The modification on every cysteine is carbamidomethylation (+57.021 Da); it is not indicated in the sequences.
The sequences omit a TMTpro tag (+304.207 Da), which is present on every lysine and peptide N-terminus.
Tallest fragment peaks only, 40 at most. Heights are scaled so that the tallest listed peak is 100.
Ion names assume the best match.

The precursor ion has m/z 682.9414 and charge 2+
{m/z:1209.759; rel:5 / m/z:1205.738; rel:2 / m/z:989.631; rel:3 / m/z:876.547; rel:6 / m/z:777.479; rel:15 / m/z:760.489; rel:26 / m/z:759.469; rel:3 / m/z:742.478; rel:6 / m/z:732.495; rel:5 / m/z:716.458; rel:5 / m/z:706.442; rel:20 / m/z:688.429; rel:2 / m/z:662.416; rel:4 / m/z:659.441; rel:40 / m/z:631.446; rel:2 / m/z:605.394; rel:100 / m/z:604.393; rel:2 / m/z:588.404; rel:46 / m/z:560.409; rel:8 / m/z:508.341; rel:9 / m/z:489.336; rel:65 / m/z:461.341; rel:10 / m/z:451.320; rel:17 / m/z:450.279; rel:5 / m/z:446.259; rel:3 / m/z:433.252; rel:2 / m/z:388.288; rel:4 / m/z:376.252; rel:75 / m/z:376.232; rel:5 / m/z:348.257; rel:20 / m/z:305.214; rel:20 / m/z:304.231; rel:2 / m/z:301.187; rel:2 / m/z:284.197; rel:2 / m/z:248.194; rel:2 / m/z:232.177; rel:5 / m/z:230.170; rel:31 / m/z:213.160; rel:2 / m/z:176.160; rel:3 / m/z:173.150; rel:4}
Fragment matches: 451.320 = y1 +K; 508.341 = y2 +G; 605.394 = y3 +P; 706.442 = y4 +T; 777.479 = y5 +A; 876.547 = y6 +V; 989.631 = y7 +L; 376.252 = b1 +A; 489.336 = b2 +L; 588.404 = b3 +V; 659.441 = b4 +A; 760.489 = b5 +T; 688.429 = y4-H2O; 759.469 = y5-H2O; 742.478 = b5-H2O; 348.257 = a1; 461.341 = a2; 560.409 = a3; 631.446 = a4; 732.495 = a5; 213.160 = int LV; 284.197 = int LVA; 305.214 = tag ion
Match: ALVATPGK - 0.99
Modified residues: only the fixed ones | Calculated mass: 1363.8684 Da | Mass error: -0.1 ppm | Explained intensity: 85% | Bonds covered: 7 of 7 | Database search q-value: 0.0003 | Organism: Homo sapiens | Order taken from the database: none

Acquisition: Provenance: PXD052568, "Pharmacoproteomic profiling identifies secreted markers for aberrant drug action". In terms of species, the sample is from Homo sapiens. Conditions of this sample: strain: HepaRG. Enzyme: trypsin.